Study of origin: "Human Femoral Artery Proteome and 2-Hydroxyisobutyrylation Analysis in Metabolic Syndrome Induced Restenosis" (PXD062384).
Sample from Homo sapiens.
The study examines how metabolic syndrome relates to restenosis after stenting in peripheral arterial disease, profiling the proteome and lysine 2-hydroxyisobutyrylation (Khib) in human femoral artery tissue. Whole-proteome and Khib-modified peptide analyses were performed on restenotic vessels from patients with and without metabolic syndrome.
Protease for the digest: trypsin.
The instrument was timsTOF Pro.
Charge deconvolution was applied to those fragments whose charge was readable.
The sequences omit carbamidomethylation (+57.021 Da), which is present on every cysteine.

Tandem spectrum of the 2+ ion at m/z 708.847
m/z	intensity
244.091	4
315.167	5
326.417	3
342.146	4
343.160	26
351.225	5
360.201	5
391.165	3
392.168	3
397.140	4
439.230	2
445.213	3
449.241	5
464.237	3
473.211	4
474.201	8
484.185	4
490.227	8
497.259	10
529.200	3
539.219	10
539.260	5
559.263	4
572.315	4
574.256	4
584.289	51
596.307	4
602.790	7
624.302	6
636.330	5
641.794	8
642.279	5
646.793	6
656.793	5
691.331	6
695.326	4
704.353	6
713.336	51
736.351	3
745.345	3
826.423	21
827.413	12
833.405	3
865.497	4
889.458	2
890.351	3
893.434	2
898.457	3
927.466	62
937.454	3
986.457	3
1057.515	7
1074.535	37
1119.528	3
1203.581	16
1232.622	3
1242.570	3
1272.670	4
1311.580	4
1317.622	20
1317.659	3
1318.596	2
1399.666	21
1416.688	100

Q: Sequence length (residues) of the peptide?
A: Peptide length = 12 residues.

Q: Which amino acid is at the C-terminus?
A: R (arginine).

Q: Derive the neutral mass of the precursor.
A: 1415.679 Da, obtained as 2 × (m/z − 1.00728).

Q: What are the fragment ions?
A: 360.201 y3 +GQR, 497.259 y4 +H, 584.289 y5 +S, 713.336 y6 +E, 826.423 y7 +L, 927.466 y8 +T, 464.237 y8^2, 1074.535 y9 +F, 1203.581 y10 +E, 1317.622 y11 +N, 343.160 b3 +VNE, 490.227 b4 +F, 704.353 b6 +TL, 833.405 b7 +E, 1057.515 b9 +SH, 1242.570 b11 +GQ, 695.326 y6-18, 473.211 b4-17, 574.256 b5-17, 315.167 a3, 1416.688 parent, 391.165 internal NEF

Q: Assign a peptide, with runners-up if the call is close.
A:
1. VNEFTLESHGQR | high

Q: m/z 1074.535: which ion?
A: m/z 1074.535 corresponds to y9, i.e. the last 9 residues (FTLESHGQR), charge 1+.